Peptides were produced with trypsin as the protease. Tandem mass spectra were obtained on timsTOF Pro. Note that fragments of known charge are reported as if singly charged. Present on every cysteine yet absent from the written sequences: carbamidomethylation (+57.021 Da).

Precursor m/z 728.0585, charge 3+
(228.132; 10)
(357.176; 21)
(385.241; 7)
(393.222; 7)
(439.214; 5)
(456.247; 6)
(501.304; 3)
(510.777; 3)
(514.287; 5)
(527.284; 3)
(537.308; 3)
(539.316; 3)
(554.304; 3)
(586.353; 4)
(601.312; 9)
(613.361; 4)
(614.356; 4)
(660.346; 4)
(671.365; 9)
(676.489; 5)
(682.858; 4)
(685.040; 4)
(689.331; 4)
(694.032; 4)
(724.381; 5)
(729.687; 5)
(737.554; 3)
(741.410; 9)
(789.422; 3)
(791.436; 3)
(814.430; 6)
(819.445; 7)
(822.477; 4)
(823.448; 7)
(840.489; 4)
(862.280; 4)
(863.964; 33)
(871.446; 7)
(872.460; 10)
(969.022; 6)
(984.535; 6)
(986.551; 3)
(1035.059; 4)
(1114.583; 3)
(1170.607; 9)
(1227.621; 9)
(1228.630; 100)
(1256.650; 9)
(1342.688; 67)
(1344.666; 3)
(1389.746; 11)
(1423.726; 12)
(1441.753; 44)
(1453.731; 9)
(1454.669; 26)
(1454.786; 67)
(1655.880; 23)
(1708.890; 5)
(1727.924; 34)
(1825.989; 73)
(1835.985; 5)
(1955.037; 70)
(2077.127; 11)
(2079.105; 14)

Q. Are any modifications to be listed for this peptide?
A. Yes; hydroxyisobutyrylation on K6.

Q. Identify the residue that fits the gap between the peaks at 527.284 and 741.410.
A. A residue mass of 214.132, that of lysine (K) with hydroxyisobutyrylation, matches the observed gap of 214.126.

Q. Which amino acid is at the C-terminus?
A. Arginine [R].

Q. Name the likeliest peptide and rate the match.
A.
- NLEVAK(+86.04)VTAGELGGNHLAFR (90%)

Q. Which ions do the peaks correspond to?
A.
393.22,y3+
814.43,y7+
871.45,y8+
984.54,y9+
1170.61,y11+
1342.69,y13+
1441.75,y14+
1655.88,y15+
863.96,y16++
1825.99,y17+
1955.04,y18+
228.13,b2+
357.18,b3+
456.25,b4+
527.28,b5+
741.41,b6+
840.49,b7+
1423.73,y14-H2O+
819.45,y15-H2O++
1708.89,y16-H2O+
969.02,y18-H2O++
439.21,b4-NH3+
724.38,b6-NH3+
822.48,b7-H2O+
823.45,b7-NH3+
385.24,internal-VAK(+86.04)
514.29,internal-EVAK(+86.04)